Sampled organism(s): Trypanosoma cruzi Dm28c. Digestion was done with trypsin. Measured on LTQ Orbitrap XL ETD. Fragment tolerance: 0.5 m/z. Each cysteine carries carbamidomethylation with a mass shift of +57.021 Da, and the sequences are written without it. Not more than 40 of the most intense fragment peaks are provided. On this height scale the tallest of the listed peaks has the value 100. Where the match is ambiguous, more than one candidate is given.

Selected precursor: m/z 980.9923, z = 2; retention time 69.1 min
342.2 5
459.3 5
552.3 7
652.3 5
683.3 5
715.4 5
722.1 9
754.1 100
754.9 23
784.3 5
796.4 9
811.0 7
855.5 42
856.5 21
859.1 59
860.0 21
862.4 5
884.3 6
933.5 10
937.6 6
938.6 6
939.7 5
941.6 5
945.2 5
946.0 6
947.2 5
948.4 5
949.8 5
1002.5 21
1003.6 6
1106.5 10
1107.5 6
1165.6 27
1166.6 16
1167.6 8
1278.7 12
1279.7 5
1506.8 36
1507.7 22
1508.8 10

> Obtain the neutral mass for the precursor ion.
1959.970 Da, i.e. (m/z − 1.00728) × 2.

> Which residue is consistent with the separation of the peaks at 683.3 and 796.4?
For a gap of 113.1, the match is leucine or isoleucine (L/I), with residue mass 113.1.

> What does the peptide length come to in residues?
Its length is 18 residues.

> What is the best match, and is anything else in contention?
- DEPLPMLYM[+15.9949]PDALGGVVK (confidence 0.99)

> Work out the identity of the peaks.
459.3 (y5), 855.5 (y9), 1002.5 (y10), 1165.6 (y11), 1278.7 (y12), 1506.8 (y14), 754.1 (y14^2+), 859.1 (y16^2+), 342.2 (b3), 552.3 (b5), 683.3 (b6), 796.4 (b7), 1106.5 (b9), 941.6 (b8-H2O), 856.5 (y9 13C), 1003.6 (y10 13C), 1107.5 (b9 13C), 1166.6 (y11 13C), 1279.7 (y12 13C), 1507.7 (y14 13C)

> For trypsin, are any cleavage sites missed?
There are none.

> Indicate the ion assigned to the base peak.
The peak at m/z 754.1 belongs to y14^2+, i.e. the last 14 residues (PMLYMPDALGGVVK), charge 2+.